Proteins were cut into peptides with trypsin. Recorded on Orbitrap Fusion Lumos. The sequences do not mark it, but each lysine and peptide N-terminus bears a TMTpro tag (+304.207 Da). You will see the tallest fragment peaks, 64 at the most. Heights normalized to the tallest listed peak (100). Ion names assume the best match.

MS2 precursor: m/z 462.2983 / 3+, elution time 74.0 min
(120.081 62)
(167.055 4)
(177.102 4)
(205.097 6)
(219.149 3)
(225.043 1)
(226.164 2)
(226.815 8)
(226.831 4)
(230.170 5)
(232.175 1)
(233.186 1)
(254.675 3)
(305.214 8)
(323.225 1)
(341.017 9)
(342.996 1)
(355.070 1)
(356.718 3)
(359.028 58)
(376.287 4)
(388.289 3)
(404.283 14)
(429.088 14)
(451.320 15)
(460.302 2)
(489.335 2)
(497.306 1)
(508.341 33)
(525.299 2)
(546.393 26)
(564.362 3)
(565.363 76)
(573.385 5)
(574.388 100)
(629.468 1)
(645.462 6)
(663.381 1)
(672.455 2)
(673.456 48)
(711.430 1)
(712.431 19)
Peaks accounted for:
y(1) 451.32
y(1)²⁺ 226.16
y(2) 508.34
y(2)²⁺ 254.68
y(3) 565.36
y(4) 712.43
y(4)²⁺ 356.72
b(1) 404.28
b(3) 574.39
b(4) 673.46
a(1) 376.29
a(3) 546.39
a(4) 645.46
int. FG-CO 177.10
int. FG 205.10
immonium F 120.08
cleaved tag 305.21
Sequence: VGIVFGGK
Confidence: almost certain
Competing matches: none in contention
Modifications: only the fixed ones | Chemical formula: C53[13C]14H111N11[15N]4O15 | Theoretical neutral mass: 1383.8735 Da | Error: -0.3 ppm | Matched intensity: 76% | Backbone bonds with an ion: 6 of 7 | Measured neutral mass: 1383.873 Da | Residues whose order the peaks leave open: G2-I3